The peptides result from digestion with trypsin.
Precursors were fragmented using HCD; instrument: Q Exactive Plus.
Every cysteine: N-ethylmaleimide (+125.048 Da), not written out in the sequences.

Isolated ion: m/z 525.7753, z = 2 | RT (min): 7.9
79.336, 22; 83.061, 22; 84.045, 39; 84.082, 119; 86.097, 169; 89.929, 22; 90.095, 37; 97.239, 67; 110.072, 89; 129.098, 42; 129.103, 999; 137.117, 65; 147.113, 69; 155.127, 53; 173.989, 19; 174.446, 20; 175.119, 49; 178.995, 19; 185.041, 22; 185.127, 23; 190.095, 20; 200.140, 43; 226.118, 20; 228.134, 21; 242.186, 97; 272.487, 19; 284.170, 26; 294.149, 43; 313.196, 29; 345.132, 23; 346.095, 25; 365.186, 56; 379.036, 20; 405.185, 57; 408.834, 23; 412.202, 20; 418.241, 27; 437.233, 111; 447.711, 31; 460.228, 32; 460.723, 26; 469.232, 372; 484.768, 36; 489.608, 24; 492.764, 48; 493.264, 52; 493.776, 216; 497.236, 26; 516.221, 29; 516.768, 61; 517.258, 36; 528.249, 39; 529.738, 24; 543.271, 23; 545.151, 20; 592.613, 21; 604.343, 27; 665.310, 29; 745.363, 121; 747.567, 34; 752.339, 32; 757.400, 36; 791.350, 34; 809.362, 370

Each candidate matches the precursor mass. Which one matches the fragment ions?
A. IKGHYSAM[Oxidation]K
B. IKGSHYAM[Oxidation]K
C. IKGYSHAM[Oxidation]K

B, sequence IKGSHYAM[Oxidation]K. Totals of matched b and y ions: 9 for A, 11 for B and 9 for C.

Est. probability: 99%
Explained peaks: 84.082 is immonium K-NH3 | 86.097 is immonium L/I | 110.072 is immonium H | 129.103 is y1-H2O | 147.113 is y1 | 242.186 is b2 | 294.149 is y2 | 365.186 is y3 | 405.185 is y7^2 | 437.233 is y8-CH4SO^2 | 460.228 is y8-H2O^2 | 460.723 is y8-NH3^2 | 469.232 is y8^2 | 493.776 is parent-CH4SO^2 | 516.768 is parent-H2O^2 | 517.258 is parent-NH3^2 | 528.249 is y4 | 665.310 is y5 | 745.363 is y7-CH4SO | 752.339 is y6 | 757.400 is b7 | 791.350 is y7-H2O | 809.362 is y7